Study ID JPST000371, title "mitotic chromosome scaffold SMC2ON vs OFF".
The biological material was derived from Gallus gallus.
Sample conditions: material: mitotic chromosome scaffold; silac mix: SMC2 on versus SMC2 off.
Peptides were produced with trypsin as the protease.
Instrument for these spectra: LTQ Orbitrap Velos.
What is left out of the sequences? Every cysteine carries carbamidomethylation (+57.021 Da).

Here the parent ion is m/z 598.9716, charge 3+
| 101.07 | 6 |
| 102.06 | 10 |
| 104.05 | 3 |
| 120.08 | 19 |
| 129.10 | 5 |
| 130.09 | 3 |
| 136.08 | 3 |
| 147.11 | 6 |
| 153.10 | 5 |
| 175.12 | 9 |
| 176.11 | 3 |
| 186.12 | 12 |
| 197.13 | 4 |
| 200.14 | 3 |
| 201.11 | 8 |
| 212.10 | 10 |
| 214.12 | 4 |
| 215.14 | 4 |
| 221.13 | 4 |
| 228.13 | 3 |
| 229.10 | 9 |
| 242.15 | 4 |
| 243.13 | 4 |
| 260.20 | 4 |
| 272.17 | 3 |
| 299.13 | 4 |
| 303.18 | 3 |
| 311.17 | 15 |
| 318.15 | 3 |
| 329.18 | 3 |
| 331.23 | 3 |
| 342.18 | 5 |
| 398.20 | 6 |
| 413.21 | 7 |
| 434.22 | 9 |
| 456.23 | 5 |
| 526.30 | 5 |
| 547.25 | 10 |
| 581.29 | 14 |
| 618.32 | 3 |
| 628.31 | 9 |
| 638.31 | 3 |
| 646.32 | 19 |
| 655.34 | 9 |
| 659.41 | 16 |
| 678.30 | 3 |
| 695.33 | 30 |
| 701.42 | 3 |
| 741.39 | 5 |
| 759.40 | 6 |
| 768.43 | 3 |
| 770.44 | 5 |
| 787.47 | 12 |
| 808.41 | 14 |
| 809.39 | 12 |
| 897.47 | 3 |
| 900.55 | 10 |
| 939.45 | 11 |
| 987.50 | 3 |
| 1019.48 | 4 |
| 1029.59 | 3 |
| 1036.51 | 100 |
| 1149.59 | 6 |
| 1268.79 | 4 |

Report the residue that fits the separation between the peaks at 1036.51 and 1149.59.
Subtraction gives 113.08, which matches the residue mass of leucine or isoleucine (L/I) (113.08).

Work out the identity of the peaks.
y1 175.12, y2 303.18, y3 434.22, y4 581.29, y5 695.33, y6 808.41, y7 939.45, y8 1036.51, y9 1149.59, b5 547.25, b6 646.32, b7 759.40, b9 987.50, y5-NH3 678.30, y8-NH3 1019.48, b3-H2O 318.15, b6-H2O 628.31, b7-H2O 741.39, a2 221.13, a6 618.32, NV-CO internal 186.12, IN-CO internal 200.14, PM-CO internal 201.11, PN internal 212.10, NV internal 214.12, IN internal 228.13, PM internal 229.10, SPN internal 299.13, PNV internal 311.17, SPNV internal 398.20, PMIN internal 456.23, imm(Q) 101.07, imm(M) 104.05, imm(F) 120.08

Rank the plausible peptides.
FTSPNVLPMINFMQR (confidence 0.99)

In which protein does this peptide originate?
NOC2 like nucleolar associated transcriptional repressor (NOC2L, A0A8V0YTE9), residues 375 to 389 (other genes whose proteins hold it: 1).